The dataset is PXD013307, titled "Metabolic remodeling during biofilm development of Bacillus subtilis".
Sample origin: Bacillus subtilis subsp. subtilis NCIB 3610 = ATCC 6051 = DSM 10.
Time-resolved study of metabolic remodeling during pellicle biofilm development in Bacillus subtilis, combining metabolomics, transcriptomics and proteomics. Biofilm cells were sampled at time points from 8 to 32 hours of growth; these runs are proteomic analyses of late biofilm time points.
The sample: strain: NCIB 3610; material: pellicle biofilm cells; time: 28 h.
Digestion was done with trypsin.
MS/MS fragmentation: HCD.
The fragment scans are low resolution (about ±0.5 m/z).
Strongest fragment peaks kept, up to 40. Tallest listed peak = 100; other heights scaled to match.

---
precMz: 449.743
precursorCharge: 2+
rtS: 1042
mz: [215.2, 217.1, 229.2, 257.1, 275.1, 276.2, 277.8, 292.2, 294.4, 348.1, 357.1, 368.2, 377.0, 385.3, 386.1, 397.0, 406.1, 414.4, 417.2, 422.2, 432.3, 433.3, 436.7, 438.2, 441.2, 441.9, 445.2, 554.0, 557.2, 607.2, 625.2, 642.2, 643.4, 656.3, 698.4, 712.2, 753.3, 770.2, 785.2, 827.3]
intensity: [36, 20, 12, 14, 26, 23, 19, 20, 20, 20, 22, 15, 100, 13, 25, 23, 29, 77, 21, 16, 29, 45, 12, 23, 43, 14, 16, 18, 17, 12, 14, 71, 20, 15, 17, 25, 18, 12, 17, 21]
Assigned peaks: 229.2 = a3, 257.1 = b3 or y2-H2O, 275.1 = y2, 414.4 = y7^2, 438.2 = y3, 607.2 = b6-NH3, 642.2 = y5, 643.4 = y5 13C, 753.3 = y6-NH3, 770.2 = y6, 827.3 = y7
Proposed peptides:
1) AGQGFYKK - 99%
Mods: none
Chemical formula: C42H63N11O11
Calculated mass: 897.4709 Da
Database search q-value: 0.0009
Source protein: Probable 3-hydroxyacyl-CoA dehydrogenase (fadN, O32178)
Location: 300-307
Protein's organism: Bacillus subtilis
Precursor neutral mass: 897.471 Da
Residues the ladder does not order: G4-F5